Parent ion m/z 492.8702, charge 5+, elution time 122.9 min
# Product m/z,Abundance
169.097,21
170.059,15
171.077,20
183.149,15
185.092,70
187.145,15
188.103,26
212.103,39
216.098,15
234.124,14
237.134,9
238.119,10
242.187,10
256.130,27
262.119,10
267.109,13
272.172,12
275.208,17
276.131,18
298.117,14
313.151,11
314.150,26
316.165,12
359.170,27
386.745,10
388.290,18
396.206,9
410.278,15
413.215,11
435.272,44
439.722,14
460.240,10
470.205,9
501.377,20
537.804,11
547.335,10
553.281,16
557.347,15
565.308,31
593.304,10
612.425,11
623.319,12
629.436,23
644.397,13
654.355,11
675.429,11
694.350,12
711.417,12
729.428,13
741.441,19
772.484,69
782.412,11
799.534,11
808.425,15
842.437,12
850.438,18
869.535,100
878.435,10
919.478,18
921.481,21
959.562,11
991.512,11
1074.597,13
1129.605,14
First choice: SPAGSIVHELNPNFQPPKRPFK [0.90]
Mods: none; Theoretical neutral mass: 2459.3074 Da; Precursor error: +2.9 ppm; Matched intensity: 43%; Source protein: Asparagine--tRNA ligase, cytoplasmic (NARS1, O43776); Taxon: Homo sapiens
Fragment ions: 547.335 -> y4 | 675.429 -> y5 | 772.484 -> y6 | 386.745 -> y6(2+) | 869.535 -> y7 | 435.272 -> y7(2+) | 1074.597 -> y18(2+) | 185.092 -> b2 | 256.130 -> b3 | 313.151 -> b4 | 878.435 -> b9 | 439.722 -> b9(2+) | 991.512 -> b10 | 553.281 -> b11(2+) | 1129.605 -> y20-18(2+) | 238.119 -> b3-18 | 593.304 -> b12-17(2+) | 850.438 -> a9 | 216.098 -> int. AGS | 359.170 -> int. PNF

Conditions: Sample: Homo sapiens. Recorded for this sample: material: cell line; strain: OVCAR5. Protease: trypsin. Peptide fragmentation: HCD.